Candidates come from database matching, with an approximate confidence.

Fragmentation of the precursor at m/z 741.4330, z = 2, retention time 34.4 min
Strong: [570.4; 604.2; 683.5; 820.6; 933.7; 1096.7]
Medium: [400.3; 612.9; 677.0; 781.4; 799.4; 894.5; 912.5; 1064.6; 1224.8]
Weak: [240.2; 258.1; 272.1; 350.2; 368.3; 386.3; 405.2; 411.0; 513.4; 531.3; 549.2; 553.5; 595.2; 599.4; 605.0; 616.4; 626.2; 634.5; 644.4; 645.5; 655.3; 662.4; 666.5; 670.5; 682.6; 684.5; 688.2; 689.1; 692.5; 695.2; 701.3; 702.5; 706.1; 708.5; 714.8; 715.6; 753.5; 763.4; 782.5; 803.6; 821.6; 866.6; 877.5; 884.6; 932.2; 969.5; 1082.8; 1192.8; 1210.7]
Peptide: EKQYLHIGLKPR
Match confidence: very strong, 99%
Precursor error: +0.0 ppm | Intensity explained: 74% | Cleavages seen: 10 of 11 | Order not shown by the fragments: P11-R12
Identified fragments:
272.1  y(2) +PR
400.3  y(3) +K
513.4  y(4) +L
570.4  y(5) +G
683.5  y(6) +I
820.6  y(7) +H
933.7  y(8) +L
1096.7  y(9) +Y
1224.8  y(10) +Q
612.9  y(10)(2+)
677.0  y(11)(2+) +K
258.1  b(2) +EK
386.3  b(3) +Q
662.4  b(5) +YL
799.4  b(6) +H
912.5  b(7) +I
969.5  b(8) +G
1210.7  b(10) +LK
666.5  y(6)-NH3
803.6  y(7)-NH3
240.2  b(2)-H2O
368.3  b(3)-H2O
531.3  b(4)-H2O
644.4  b(5)-H2O
781.4  b(6)-H2O
894.5  b(7)-H2O
1064.6  b(9)-H2O
634.5  a(5)
684.5  y(6) 13C
821.6  y(7) 13C

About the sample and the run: Organisms in this study: Mus musculus and Rattus norvegicus. The sample: material: brain membrane fraction; treatment: affinity purification with anti-GBRA1; method: Orbitrap Elite, CID top10. Digestion enzyme: trypsin. The fragment scans are low resolution (about ±0.5 m/z).